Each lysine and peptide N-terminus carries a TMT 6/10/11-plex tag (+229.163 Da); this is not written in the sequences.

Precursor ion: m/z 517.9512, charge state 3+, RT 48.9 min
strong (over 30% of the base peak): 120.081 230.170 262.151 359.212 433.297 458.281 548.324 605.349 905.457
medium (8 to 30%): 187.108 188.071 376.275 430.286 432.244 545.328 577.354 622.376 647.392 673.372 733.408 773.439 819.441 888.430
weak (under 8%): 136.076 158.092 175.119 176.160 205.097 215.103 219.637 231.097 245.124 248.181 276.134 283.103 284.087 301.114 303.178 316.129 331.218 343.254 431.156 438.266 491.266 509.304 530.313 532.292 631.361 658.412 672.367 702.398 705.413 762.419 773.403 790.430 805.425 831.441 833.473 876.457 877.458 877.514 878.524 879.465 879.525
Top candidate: EVFQGDVDGK
Posterior probability: 99%
Also possible: -
PTMs: only the fixed ones
Formula: C63[13C]8H112N14[15N]2O22
Precursor error: -1.8 ppm
Cleavages seen: 9 of 9
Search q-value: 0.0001
Neutral mass: 1550.832 Da
Residues whose order the peaks leave open: none
Ions assigned: 120.081: Imm-F, 187.108: internal-DV-CO, 215.103: internal-DV, 230.170: tag ion, 276.134: internal-FQ, 301.114: internal-QGD, 331.218: a1, 359.212: b1, 376.275: y1, 430.286: a2, 433.297: y2, 458.281: b2, 530.313: y3-H2O, 548.324: y3, 577.354: a3, 605.349: b3, 647.392: y4, 705.413: a4, 733.408: b4, 762.419: y5, 773.403: b5-NH3, 790.430: b5, 819.441: y6, 877.458: a6, 888.430: b6-NH3, 905.457: b6

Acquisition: This one is from Drosophila melanogaster. Experimental condition: run type: fraction series; strain: w1118; material: thorax (skeletal muscle), male; mixed conditions: age 1 week and 8 weeks; fraction: 6. Enzyme: trypsin. These are HCD spectra acquired on Orbitrap Fusion.